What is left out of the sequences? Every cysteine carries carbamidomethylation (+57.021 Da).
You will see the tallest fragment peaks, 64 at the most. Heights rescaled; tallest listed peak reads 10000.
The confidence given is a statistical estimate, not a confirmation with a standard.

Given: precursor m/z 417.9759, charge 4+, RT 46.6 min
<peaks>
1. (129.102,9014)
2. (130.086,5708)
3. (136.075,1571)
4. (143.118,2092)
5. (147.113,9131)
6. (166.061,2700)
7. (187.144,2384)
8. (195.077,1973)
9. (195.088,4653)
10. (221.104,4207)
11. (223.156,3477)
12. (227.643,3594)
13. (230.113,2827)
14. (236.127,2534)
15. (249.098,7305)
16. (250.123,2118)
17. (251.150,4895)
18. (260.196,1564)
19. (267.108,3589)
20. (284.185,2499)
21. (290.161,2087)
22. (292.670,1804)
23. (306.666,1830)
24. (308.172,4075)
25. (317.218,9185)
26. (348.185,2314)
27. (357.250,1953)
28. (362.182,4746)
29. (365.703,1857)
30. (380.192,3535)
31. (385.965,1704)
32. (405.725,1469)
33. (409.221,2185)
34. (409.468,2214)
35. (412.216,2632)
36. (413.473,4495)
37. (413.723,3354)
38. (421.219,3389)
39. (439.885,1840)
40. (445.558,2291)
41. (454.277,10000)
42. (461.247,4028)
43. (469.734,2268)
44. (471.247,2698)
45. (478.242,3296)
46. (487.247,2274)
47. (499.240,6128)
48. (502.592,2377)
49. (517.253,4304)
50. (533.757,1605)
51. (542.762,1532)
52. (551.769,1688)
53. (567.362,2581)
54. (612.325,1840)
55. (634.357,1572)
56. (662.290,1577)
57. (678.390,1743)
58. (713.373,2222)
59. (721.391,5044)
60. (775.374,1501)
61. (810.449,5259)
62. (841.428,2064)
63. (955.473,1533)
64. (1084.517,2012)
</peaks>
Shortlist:
1. EHIHLTQNELHGLK, very high
PTMs: none
Chemical formula: C73H117N23O22
Precursor error: +0.1 ppm
Intensity explained: 72%
Bond coverage: 10 of 13
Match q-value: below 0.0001
Labelled peaks:
147.113 y1
260.196 y2
317.218 y3
454.277 y4
227.643 y4^2
567.362 y5
284.185 y5^2
810.449 y7
405.725 y7^2
267.108 b2
380.192 b3
517.253 b4
487.247 b8^2
551.769 b9^2
129.102 y1-H2O
130.086 y1-NH3
678.390 y6-H2O
461.247 y8-NH3^2
249.098 b2-H2O
362.182 b3-H2O
499.240 b4-H2O
250.123 b4-H2O^2
612.325 b5-H2O
306.666 b5-H2O^2
713.373 b6-H2O
841.428 b7-H2O
421.219 b7-H2O^2
955.473 b8-H2O
478.242 b8-H2O^2
1084.517 b9-H2O
542.762 b9-H2O^2
413.473 precursor-H2O^4
413.723 precursor-NH3^4
195.088 int. HG
223.156 int. HI-CO
230.113 int. TQ
251.150 int. HI
308.172 int. LHG

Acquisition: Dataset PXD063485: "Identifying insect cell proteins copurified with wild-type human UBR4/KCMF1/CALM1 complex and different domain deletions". The biological source of the sample is Trichoplusia ni. Sample conditions: strain: High Five cells; material: purified recombinant human UBR4/KCMF1/CALM1 complex with copurified insect proteins; extract: HisTrap affinity and size-exclusion purification. Protease used: trypsin. The mass spectrometer used was Orbitrap Exploris 480, with HCD as the fragmentation method.